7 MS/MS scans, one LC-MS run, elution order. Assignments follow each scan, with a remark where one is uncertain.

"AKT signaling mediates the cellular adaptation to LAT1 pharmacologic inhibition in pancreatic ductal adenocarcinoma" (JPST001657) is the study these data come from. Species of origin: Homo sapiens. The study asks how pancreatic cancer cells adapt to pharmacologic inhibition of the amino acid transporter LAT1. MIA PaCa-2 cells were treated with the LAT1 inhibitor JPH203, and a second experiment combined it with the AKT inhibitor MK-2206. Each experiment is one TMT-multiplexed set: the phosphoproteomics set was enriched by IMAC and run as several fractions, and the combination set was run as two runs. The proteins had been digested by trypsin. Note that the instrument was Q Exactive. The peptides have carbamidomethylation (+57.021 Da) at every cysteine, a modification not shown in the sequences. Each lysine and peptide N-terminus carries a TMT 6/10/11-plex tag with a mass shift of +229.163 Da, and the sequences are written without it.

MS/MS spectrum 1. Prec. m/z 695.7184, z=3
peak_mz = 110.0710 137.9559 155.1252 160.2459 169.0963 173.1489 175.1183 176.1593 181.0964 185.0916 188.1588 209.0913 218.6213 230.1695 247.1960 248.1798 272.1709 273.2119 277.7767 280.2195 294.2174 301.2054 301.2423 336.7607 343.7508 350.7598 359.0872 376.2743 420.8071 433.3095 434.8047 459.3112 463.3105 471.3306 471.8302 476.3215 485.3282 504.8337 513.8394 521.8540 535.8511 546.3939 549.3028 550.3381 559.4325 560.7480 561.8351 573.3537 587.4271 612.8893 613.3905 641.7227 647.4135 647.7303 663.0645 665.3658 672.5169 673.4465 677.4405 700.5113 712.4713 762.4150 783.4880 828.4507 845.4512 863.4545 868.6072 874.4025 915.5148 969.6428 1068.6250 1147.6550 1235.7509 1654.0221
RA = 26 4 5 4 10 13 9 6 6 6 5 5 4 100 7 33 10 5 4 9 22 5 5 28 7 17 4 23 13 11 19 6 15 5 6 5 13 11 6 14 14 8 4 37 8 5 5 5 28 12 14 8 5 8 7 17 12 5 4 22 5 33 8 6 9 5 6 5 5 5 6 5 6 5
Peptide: KLPATTAT[Phospho]PDSSK with an M+1 precursor (98%)
Modified residues: phosphorylation on T8
Matched intensity: 51%
What each peak is: y1 at 376.27, y2 at 463.31, y3 at 550.34, y4 at 665.37, y5 at 762.42, b1 at 587.43, b1^2+ at 294.22, b2 at 700.51, b2^2+ at 350.76, b4 at 868.61, b4^2+ at 434.80, b5 at 969.64, b5^2+ at 485.33, b6^2+ at 535.85, y6-H3PO4 at 845.45, b5-H2O^2+ at 476.32, b8-H3PO4^2+ at 612.89, a1 at 559.43, a2 at 672.52, intact tag at 230.17, b8-H3PO4^2+ 13C at 613.39

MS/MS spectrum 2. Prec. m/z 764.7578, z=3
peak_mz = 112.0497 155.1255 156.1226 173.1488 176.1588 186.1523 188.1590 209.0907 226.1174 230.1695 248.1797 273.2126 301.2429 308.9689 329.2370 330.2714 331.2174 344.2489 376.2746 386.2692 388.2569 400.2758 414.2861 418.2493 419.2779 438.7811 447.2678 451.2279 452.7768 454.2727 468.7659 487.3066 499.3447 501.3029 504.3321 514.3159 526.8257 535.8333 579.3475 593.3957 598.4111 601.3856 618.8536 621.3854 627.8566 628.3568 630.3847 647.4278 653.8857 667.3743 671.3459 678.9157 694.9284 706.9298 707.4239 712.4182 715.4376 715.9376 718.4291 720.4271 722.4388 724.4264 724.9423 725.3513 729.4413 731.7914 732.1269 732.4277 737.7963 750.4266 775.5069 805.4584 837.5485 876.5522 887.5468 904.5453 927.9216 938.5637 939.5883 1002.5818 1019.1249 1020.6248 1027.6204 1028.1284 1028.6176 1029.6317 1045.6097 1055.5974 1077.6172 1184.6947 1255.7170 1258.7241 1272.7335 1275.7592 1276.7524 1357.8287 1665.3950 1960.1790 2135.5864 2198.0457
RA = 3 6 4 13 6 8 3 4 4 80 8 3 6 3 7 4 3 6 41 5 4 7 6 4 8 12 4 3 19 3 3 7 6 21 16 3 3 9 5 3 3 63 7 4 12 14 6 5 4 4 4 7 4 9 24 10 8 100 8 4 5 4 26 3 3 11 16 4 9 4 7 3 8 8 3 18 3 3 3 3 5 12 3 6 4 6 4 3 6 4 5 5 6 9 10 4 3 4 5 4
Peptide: TSKEPPSS[Phospho]PLQPQK with an M+1 precursor (75%); or TSKEPPS[Phospho]SPLQPQK with an M+1 precursor (25%)
The fragments leave the site open.
What each peak is (first sequence): y1 at 376.27, y2 at 504.33, y3 at 601.39, y4 at 729.44, y6 at 939.59, b1 at 331.22, b2 at 418.25, b3 at 775.51, b3^2+ at 388.26, b4 at 904.55, b4^2+ at 452.78, b5^2+ at 501.30, y2-NH3 at 487.31, y4-NH3 at 712.42, b8-H3PO4^2+ at 627.86, a4 at 876.55, intact tag at 230.17, b8-H3PO4^2+ 13C at 628.36

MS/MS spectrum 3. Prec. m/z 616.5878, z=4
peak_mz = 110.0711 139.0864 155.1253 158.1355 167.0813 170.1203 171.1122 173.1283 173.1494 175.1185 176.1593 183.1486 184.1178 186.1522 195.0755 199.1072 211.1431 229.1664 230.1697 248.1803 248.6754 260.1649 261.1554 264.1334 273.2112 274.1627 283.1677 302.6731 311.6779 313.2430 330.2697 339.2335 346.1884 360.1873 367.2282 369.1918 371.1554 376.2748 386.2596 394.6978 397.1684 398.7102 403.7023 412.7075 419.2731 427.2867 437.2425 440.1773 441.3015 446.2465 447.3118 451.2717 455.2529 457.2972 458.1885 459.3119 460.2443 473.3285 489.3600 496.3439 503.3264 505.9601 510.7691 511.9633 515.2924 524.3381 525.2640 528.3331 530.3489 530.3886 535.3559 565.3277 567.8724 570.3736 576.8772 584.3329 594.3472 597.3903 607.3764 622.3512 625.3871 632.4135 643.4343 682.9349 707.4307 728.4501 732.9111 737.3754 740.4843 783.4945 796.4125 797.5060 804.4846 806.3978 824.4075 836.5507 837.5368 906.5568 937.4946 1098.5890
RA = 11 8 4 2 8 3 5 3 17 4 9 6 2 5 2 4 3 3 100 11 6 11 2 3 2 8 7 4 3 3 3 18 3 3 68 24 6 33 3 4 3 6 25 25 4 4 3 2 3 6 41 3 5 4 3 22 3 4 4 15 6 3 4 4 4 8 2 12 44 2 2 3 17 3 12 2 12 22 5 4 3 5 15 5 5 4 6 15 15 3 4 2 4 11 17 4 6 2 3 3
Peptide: HPTGN[Deamidated]S[Phospho]ITKSPPLM[Oxidation]AK (80%)
What each peak is: y1 at 376.27, y2 at 447.31, y3 at 594.35, y4 at 707.43, y5 at 804.48, y6^2+ at 451.27, b1 at 367.23, b1^2+ at 184.12, b3 at 565.33, b3^2+ at 283.17, b4 at 622.35, b4^2+ at 311.68, b5 at 737.38, b5^2+ at 369.19, y3-CH4SO at 530.35, y4-CH4SO at 643.43, y5-CH4SO at 740.48, y6-CH4SO at 837.54, y6-CH4SO^2+ at 419.27, b3-H2O^2+ at 274.16, b4-H2O^2+ at 302.67, b5-H2O^2+ at 360.19, b6-H3PO4 at 806.40, b6-H3PO4^2+ at 403.70, b7-H3PO4^2+ at 460.24, b8-H3PO4^2+ at 510.77, b10-H3PO4^2+ at 732.91, a1 at 339.23, PTGN[Deamidated] internal at 371.16, immonium H at 110.07, intact tag at 230.17

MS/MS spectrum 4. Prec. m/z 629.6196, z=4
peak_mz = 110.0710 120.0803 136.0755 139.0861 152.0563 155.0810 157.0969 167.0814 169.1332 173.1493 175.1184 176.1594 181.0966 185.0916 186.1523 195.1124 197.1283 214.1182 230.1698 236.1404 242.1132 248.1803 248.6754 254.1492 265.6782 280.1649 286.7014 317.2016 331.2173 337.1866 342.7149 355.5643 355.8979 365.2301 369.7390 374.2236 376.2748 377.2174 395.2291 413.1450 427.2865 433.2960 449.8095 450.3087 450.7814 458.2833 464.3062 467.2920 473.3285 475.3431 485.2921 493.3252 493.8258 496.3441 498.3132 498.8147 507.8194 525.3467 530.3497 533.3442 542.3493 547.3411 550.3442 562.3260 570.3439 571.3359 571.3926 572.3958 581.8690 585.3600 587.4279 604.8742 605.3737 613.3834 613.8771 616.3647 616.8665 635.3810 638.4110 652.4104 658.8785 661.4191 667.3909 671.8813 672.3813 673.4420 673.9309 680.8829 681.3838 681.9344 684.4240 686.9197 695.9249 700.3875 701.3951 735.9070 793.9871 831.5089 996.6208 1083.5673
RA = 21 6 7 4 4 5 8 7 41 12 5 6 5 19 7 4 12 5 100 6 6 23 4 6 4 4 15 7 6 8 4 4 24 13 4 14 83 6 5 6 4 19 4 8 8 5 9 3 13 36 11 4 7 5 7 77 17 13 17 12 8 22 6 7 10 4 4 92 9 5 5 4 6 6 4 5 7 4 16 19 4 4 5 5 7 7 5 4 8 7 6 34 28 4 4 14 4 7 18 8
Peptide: SGPVKS[Phospho]PPLSPVGTTPVK (95%)
Modified residues: phosphorylation on S6
Matched intensity: 48%
Cleavage: one end was not made by the enzyme
What each peak is: y1 at 376.27, y2 at 475.34, y3 at 572.40, y3^2+ at 286.70, y4 at 673.44, y6 at 831.51, b1 at 317.20, b2 at 374.22, b4 at 570.34, b5^2+ at 464.31, b9^2+ at 701.40, y10-H2O^2+ at 605.37, b6-H3PO4 at 996.62, b6-H3PO4^2+ at 498.81, b7-H3PO4^2+ at 547.34, b9-H3PO4^2+ at 652.41, b10-H3PO4^2+ at 695.92, b10-H2O^2+ at 735.91, b12-H3PO4^2+ at 793.99, a4 at 542.35, GPV internal at 254.15, PPLS internal at 395.23, intact tag at 230.17

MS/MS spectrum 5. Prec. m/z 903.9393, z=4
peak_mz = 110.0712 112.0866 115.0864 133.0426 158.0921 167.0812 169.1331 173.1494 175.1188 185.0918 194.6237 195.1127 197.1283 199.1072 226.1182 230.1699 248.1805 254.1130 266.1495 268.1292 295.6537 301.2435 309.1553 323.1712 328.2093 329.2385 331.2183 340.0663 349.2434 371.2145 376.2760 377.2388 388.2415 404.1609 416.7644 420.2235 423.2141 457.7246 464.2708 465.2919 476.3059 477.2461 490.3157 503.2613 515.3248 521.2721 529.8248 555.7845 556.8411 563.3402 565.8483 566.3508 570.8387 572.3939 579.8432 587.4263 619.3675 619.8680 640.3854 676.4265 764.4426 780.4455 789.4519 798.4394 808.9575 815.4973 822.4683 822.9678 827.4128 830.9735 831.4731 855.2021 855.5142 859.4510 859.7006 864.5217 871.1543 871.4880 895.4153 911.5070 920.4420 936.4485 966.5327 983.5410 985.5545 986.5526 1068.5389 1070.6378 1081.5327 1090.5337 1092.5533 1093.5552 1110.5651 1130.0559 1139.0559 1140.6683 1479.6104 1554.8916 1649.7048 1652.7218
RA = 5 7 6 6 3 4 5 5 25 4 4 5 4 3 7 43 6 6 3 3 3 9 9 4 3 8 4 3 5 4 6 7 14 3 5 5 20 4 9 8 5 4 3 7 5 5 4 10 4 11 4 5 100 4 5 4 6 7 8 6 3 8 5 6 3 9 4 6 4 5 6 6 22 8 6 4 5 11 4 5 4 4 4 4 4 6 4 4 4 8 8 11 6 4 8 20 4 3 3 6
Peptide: FSVIRPQT[Phospho]PPPQTPSSCLTPVS[Phospho]PGTSDGRR with an M+1 precursor (80%); or FSVIRPQTPPPQT[Phospho]PSSCLTPVS[Phospho]PGTSDGRR with an M+1 precursor (5%)
The fragments leave the site open.
What each peak is (first sequence): y1 at 175.12, y2 at 331.22, y3 at 388.24, y3^2+ at 194.62, y5^2+ at 295.65, y8^2+ at 423.21, b1 at 377.24, b2 at 464.27, b3 at 563.34, b4 at 676.43, b5^2+ at 416.76, b6^2+ at 465.29, y1-NH3 at 158.09, y3-NH3 at 371.21, y8-H2O at 827.41, y9-H3PO4^2+ at 457.72, y11-H3PO4 at 1110.57, y11-H3PO4^2+ at 555.78, y15-NH3 at 1652.72, b5-NH3 at 815.50, b8-H3PO4 at 1140.67, b8-H3PO4^2+ at 570.84, b9-H3PO4^2+ at 619.37, b12-H3PO4^2+ at 780.45, b13-H3PO4^2+ at 830.97, b16-H3PO4^2+ at 966.53, a1 at 349.24, PS-H2O internal at 167.08, PV-CO internal at 169.13, PS internal at 185.09, PP internal at 195.11, PV internal at 197.13, TP internal at 199.11, PQ internal at 226.12, PPQ internal at 323.17, PPPQ internal at 420.22, PPPQT internal at 521.27, immonium R-NH3 at 112.09, immonium C(cam) at 133.04, intact tag at 230.17, b9-H3PO4^2+ 13C at 619.87, b13-H3PO4^2+ 13C at 831.47

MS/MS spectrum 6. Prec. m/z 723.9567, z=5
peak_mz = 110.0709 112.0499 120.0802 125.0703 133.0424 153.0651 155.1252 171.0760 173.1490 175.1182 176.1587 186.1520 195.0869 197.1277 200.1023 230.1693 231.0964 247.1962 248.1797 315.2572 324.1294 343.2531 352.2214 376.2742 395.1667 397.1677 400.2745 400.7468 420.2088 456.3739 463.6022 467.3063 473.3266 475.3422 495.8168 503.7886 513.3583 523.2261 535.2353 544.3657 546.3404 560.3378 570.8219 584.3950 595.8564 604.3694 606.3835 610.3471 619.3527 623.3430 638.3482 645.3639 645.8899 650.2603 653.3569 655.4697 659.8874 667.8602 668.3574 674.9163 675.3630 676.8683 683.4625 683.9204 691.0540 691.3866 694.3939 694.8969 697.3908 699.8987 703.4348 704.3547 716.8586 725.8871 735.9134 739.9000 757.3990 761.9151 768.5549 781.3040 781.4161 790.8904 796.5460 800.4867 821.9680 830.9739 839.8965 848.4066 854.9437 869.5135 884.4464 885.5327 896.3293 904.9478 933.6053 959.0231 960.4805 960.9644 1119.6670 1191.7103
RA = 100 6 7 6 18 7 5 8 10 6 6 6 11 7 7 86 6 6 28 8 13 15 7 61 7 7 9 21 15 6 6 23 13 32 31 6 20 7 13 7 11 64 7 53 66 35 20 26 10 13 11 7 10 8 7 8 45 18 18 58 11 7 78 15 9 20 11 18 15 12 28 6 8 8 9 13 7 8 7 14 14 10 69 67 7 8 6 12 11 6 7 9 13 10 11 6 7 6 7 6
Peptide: LGLAVIHGEAQCTELDMDDGRHS[Phospho]PPMVK with an M+1 precursor (99%)
Modified residues: phosphorylation on S23
Matched intensity: 66%
What each peak is: y1 at 376.27, y2 at 475.34, y3 at 606.38, y4 at 703.43, y4^2+ at 352.22, y5 at 800.49, y5^2+ at 400.75, b1 at 343.25, b2 at 400.27, b3 at 513.36, b4 at 584.40, b5 at 683.46, b6 at 796.55, b7 at 933.61, b7^2+ at 467.31, b8^2+ at 495.82, b9 at 1119.67, b9^2+ at 560.34, b10^2+ at 595.86, b11^2+ at 659.89, b12^2+ at 739.90, b14^2+ at 854.94, y6-H3PO4 at 869.51, y7-H3PO4^2+ at 503.79, y9-H3PO4^2+ at 610.35, y10-H3PO4^2+ at 667.86, y12-H3PO4^2+ at 790.89, y13-H3PO4^2+ at 848.41, y14-H3PO4^2+ at 904.95, b13-H2O^2+ at 781.42, b16-NH3^2+ at 960.48, a1 at 315.26, a5 at 655.47, a6 at 768.55, HG internal at 195.09, AQ internal at 200.10, TE internal at 231.10, HGE internal at 324.13, HGEA internal at 395.17, immonium H at 110.07, immonium C(cam) at 133.04, intact tag at 230.17, y10-H3PO4^2+ 13C at 668.36

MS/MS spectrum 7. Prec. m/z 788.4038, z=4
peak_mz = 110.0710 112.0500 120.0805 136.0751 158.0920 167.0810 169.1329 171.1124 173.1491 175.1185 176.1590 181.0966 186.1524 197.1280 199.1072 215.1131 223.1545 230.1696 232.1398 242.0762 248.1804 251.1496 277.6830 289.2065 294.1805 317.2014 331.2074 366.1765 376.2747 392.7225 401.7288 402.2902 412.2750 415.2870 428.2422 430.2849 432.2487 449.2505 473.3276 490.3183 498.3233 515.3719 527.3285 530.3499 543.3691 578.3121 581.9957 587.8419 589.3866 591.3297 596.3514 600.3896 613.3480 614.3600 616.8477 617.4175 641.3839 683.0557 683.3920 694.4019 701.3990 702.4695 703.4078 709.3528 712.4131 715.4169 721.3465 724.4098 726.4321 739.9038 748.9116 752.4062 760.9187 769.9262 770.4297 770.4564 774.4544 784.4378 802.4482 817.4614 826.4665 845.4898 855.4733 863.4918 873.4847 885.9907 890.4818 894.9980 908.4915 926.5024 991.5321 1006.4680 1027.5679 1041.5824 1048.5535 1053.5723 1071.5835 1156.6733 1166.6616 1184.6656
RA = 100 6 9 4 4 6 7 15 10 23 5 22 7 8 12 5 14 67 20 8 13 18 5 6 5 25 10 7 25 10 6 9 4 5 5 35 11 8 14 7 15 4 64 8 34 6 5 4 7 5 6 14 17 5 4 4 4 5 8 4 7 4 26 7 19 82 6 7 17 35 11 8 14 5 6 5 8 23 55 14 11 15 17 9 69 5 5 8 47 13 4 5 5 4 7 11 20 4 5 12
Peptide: SLLGDSAPTLHLNKGT[Phospho]PSQS[Phospho]PVVGR with an M+1 precursor (45%); or SLLGDSAPTLHLN[Deamidated]KGT[Phospho]PS[Phospho]QSPVVGR (35%); or SLLGDSAPTLHLNKGT[Phospho]PS[Phospho]QSPVVGR with an M+1 precursor (15%)
What each peak is (first sequence): y1 at 175.12, y2 at 232.14, y3 at 331.21, y5 at 527.33, y9 at 1006.47, b1 at 317.20, b2 at 430.28, b3 at 543.37, b4 at 600.39, b5 at 715.42, b6 at 802.45, b7 at 873.48, b9 at 1071.58, b10 at 1184.67, y1-NH3 at 158.09, y2-NH3 at 215.11, y6-H3PO4 at 596.35, y7-H3PO4 at 724.41, y9-H3PO4 at 908.49, b2-H2O at 412.28, b6-H2O at 784.44, b7-H2O at 855.47, b9-H2O at 1053.57, b10-H2O at 1166.66, a1 at 289.21, a2 at 402.29, a3 at 515.37, a6 at 774.45, a7 at 845.49, a10 at 1156.67, PV-CO internal at 169.13, LG internal at 171.11, PT-H2O internal at 181.10, PV internal at 197.13, PT internal at 199.11, LH-CO internal at 223.15, LH internal at 251.15, KG internal at 415.29, PTLH internal at 449.25, immonium H at 110.07, intact tag at 230.17